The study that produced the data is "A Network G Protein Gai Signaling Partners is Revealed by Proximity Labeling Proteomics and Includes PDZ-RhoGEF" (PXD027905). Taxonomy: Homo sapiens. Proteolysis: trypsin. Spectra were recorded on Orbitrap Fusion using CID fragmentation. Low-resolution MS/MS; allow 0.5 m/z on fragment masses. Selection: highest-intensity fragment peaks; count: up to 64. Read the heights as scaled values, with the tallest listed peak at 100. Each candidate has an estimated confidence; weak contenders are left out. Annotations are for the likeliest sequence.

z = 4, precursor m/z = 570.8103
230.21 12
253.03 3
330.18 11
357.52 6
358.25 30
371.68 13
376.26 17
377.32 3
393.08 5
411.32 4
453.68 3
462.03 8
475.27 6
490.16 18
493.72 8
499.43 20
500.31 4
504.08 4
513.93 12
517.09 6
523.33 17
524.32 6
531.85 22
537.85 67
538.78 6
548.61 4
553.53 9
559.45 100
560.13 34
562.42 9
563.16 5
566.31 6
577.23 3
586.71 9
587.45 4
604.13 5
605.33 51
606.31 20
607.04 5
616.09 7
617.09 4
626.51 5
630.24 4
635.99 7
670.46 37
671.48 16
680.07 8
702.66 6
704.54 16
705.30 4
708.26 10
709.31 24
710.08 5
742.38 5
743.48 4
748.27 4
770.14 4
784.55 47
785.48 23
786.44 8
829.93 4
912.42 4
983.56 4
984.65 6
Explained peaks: 376.26 -> y(1) | 523.33 -> y(2) | 670.46 -> y(3) | 785.48 -> y(4) | 462.03 -> y(5)^2+ | 704.54 -> y(7)^2+ | 770.14 -> y(8)^2+ | 513.93 -> y(8)^3+ | 559.45 -> y(9)^3+ | 490.16 -> b(2) | 605.33 -> b(3) | 742.38 -> b(4) | 371.68 -> b(4)^2+ | 680.07 -> b(7)^2+ | 499.43 -> b(8)^3+ | 537.85 -> b(9)^3+ | 586.71 -> b(10)^3+ | 358.25 -> y(1)-H2O | 577.23 -> a(3) | 377.32 -> y(1) M+1 | 524.32 -> y(2) M+1 | 606.31 -> b(3) M+1 | 671.48 -> y(3) M+1 | 786.44 -> y(4) M+1
Top hit: (+229.16)-YPDHMK(+229.16)QHDFFK(+229.16) (99%)
Modifications: a TMT 6/10/11-plex tag on the N-terminus, a TMT 6/10/11-plex tag on K6 and a TMT 6/10/11-plex tag on K12
Elemental formula: C98[13C]12H161N22[15N]3O25S
Theoretical neutral mass: 2279.2130 Da
Precursor mass error: -0.4 ppm
Bonds covered: 9 of 11
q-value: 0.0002
Taxon: Aequorea victoria
Precursor neutral mass: 2279.212 Da